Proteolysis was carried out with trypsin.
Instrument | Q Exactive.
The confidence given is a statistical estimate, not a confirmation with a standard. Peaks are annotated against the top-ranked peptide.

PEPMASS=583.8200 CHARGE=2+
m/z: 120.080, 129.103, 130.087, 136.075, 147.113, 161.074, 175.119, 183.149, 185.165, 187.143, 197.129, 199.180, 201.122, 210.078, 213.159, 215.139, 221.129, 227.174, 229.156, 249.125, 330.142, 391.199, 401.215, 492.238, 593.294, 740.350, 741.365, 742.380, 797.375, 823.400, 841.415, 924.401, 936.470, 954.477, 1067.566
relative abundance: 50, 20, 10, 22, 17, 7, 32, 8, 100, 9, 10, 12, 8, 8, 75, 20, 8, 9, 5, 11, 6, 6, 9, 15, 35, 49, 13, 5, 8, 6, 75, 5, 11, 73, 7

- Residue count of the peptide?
  Residues: 10.

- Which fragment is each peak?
  * 175.119 = y(1) +R
* 391.199 = y(3) +SE
* 492.238 = y(4) +T
* 593.294 = y(5) +T
* 740.350 = y(6) +F
* 841.415 = y(7) +T
* 954.477 = y(8) +L
* 1067.566 = y(9) +L
* 213.159 = b(2) +VL
* 823.400 = y(7)-18
* 936.470 = y(8)-18
* 185.165 = a(2)
* 187.143 = int. LT-28
* 197.129 = int. LT-18
* 199.180 = int. LL-28
* 215.139 = int. LT
* 221.129 = int. TF-28
* 227.174 = int. LL
* 249.125 = int. TF
* 120.080 = F immonium

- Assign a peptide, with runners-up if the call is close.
  VLLTFTTSER (probable)

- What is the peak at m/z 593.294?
  The ion at m/z 593.294 is y(5), corresponding to the last 5 residues (TTSER), charge 1+.

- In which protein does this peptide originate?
  Obscurin-like protein 1 (Obsl1, D3ZZ80), residues 724 to 733 (not unique: other genes encoding it, 1).

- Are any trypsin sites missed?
  Zero missed sites.

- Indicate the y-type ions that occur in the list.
  y1, y3, y4, y5, y6, y7, y8 and y9.